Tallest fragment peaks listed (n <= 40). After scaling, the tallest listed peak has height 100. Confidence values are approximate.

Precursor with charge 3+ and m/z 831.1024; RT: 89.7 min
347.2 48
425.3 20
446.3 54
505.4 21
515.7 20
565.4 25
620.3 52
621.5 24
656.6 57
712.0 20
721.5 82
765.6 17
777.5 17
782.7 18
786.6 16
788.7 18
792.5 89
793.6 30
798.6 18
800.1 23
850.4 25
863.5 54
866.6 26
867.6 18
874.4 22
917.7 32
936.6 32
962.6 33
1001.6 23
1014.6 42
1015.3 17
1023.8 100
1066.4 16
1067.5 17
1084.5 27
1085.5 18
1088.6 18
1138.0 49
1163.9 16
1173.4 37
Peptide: AQFVPLPGSVSVEFAVAATDC(pam)IAK (prob. 40%)
Observed mass: 2490.285 Da
Peaks accounted for:
347.2 48 b_3
425.3 20 unassigned
446.3 54 b_4
505.4 21 y_4
515.7 20 unassigned
565.4 25 unassigned
620.3 52 y_5
621.5 24 y_5 M+1
656.6 57 b_13^2+ or b_6
712.0 20 unassigned
721.5 82 y_6
765.6 17 b_15^2+
777.5 17 unassigned
782.7 18 unassigned
786.6 16 unassigned
788.7 18 unassigned
792.5 89 y_7
793.6 30 y_7 M+1
798.6 18 unassigned
800.1 23 unassigned
850.4 25 b_17^2+
863.5 54 y_8
866.6 26 unassigned
867.6 18 unassigned
874.4 22 unassigned
917.7 32 unassigned
936.6 32 b_19^2+
962.6 33 y_9
1001.6 23 unassigned
1014.6 42 unassigned
1015.3 17 unassigned
1023.8 100 y_20^2+
1066.4 16 unassigned
1067.5 17 unassigned
1084.5 27 unassigned
1085.5 18 unassigned
1088.6 18 unassigned
1138.0 49 b_22^2+
1163.9 16 unassigned
1173.4 37 b_23^2+

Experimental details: organism=Ovis aries. Recorded for this sample: strain: Ile-de-France; material: granulosa cells from preovulatory follicles; fraction: gel band 2. Proteolysis: trypsin. The spectra were recorded on LTQ Orbitrap Velos. Fragments were measured at unit resolution, so match them within 0.5 m/z.